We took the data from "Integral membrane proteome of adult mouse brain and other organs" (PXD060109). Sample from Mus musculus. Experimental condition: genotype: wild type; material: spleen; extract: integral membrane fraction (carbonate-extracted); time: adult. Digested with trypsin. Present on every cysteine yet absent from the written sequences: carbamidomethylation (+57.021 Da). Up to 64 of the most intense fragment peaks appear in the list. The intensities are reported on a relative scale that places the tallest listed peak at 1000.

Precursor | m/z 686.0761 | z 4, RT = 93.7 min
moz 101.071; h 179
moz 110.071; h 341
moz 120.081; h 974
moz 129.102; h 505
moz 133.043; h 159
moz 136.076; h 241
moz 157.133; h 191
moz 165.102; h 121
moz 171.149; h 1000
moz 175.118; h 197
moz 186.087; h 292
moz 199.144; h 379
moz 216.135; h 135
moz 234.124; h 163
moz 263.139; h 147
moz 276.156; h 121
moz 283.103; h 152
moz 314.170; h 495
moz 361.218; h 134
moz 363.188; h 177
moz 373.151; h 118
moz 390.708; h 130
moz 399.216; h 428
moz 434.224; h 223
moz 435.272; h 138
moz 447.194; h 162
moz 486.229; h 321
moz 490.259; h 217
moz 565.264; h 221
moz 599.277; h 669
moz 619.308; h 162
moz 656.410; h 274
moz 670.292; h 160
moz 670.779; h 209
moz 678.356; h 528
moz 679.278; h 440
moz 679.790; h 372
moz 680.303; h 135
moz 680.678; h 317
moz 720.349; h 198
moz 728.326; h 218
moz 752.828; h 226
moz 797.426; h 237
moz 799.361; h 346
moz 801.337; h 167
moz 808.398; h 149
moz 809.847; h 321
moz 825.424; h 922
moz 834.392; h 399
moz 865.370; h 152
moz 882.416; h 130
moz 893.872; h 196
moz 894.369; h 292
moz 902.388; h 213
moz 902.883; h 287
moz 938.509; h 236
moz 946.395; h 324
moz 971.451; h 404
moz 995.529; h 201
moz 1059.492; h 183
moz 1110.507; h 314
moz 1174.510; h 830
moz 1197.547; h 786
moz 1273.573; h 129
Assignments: 175.118 y1, 361.218 y3, 490.259 y4, 619.308 y5, 720.349 y6, 834.392 y7, 971.451 y8, 486.229 y8^2, 1197.547 y10, 599.277 y10^2, 752.828 y12^2, 809.847 y13^2, 902.388 y15^2, 435.272 b4, 678.356 b6, 825.424 b7, 938.509 b8, 995.529 b9, 670.292 y11-H2O^2, 670.779 y11-NH3^2, 801.337 y13-NH3^2, 865.370 y14-NH3^2, 893.872 y15-NH3^2, 808.398 b7-NH3, 157.133 a2, 797.426 a7, 186.087 int(GQ), 447.194 int(GQNF), 101.071 imm(Q), 110.071 imm(H), 120.081 imm(F), 133.043 imm(C(cam)), 894.369 y15-NH3^2 13C, 902.883 y15^2 13C
Candidate peptides:
  ALLHNEFLGQNFCPEHNTEEVSR (secure)
Backbone bonds with an ion: 15 of 22
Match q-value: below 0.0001
Taxon: Mus musculus
Precursor neutral mass: 2740.275 Da
Residues the ladder does not order: A1-H4, N5-E6, F12-C13, P14-E15, V21-S22